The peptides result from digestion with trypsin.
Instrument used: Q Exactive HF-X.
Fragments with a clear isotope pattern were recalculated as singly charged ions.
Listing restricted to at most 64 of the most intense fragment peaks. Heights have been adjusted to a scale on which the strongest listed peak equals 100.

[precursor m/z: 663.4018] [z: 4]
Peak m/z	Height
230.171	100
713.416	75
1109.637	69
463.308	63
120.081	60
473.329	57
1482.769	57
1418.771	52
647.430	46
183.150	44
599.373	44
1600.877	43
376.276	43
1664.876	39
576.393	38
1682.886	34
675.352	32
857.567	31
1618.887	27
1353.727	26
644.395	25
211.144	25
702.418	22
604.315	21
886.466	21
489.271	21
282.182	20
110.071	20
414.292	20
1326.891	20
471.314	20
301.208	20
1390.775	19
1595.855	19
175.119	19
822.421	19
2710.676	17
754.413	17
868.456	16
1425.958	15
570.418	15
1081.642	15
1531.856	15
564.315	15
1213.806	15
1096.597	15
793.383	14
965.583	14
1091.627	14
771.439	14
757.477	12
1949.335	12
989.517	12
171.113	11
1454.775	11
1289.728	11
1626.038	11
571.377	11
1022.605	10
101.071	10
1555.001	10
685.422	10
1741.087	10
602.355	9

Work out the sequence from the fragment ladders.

Precursor m/z 663.4018 at 4+ works out to 2649.578 Da neutral mass.

y series, read from the C-terminus, beginning at water plus a proton (19.018):
y1 376.276: +357.258 = K(+229.16)
y2 473.329: +97.053 = P
y4 644.395: +171.066 = possibly G + N
y5 757.477: +113.082 = L/I
y7 1213.806: +456.329 = possibly K(+229.16) + V
y8 1326.891: +113.085 = L/I
y9 1425.958: +99.067 = V
y10 1555.001: +129.043 = E
y11 1626.038: +71.037 = A
Step from the final y ion to the whole peptide (MH+): 1024.55 = a gap, not read here

b ladder as read from the N-terminus, with a proton (1.007) as the base:
b1 301.208: +300.201 = A with the terminal +229.16
b2 414.292: +113.084 = L/I
b3 471.314: +57.022 = G
b4 599.373: +128.059 = Q
b5 713.416: +114.043 = N
b ion 1096.597: +383.181 = a gap, not read here

The complement of y 1626.038 lies 312.14 from b 713.416: a gap, not read here

That gives [TMT6plex]-ALGQN[312.14 Da]AEVL[456.329 Da]L[171.066 Da]PK[TMT6plex]; these steps do not settle the rest. L = Leu or Ile.

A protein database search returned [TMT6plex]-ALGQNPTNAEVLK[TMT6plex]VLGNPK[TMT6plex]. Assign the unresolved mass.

312.14: PTN, 312.143 by calculation
456.329: K[TMT6plex]V, 456.326 by calculation
171.066: GN, 171.064 by calculation
Total: 2649.579 Da calculated, 2649.578 Da from the precursor.

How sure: 0.99
Assigned peaks: 376.28 [y1] | 473.33 [y2] | 644.40 [y4] | 757.48 [y5] | 1213.81 [y7] | 1326.89 [y8] | 1425.96 [y9] | 1555.00 [y10] | 1626.04 [y11] | 301.21 [b1] | 414.29 [b2] | 471.31 [b3] | 599.37 [b4] | 713.42 [b5] | 1096.60 [b9] | 1081.64 [y16-H2O++] | 571.38 [a4] | 685.42 [a5] | 570.42 [internal-VLK[TMT6plex]] | 101.07 [immonium Q] | 230.17 [intact tag]